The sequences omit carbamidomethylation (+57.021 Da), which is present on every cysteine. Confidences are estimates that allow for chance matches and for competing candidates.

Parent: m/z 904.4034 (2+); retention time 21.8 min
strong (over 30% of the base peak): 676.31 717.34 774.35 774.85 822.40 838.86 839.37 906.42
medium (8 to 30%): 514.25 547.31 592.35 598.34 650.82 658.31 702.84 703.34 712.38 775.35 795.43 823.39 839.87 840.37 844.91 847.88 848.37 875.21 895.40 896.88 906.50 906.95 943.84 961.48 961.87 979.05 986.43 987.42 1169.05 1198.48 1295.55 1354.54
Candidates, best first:
* GRQLHDDYFYHDEL, near certain, 99%
Chemical formula: C81H110N22O26
Monoisotopic mass: 1806.7962 Da
Share of listed intensity explained: 35%
Cleavages seen: 6 of 13
Protein match: Reticulocalbin-2 (RCN2, Q14257)
Protein positions: 304-317
Observed mass: 1806.792 Da
Fragment ions:
592.35  b5
658.31  y5-H2O
676.31  y5
774.35  b12++
822.40  b7
838.86  b13++
895.40  parent-H2O++
986.43  y7
1198.48  y9-H2O
1295.55  b10

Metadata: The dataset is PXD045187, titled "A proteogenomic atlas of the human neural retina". Species sampled: Homo sapiens. The enzyme used for digestion was chymotrypsin. These spectra were measured on timsTOF Pro 2. Expect fragment mass errors of up to 0.5 m/z.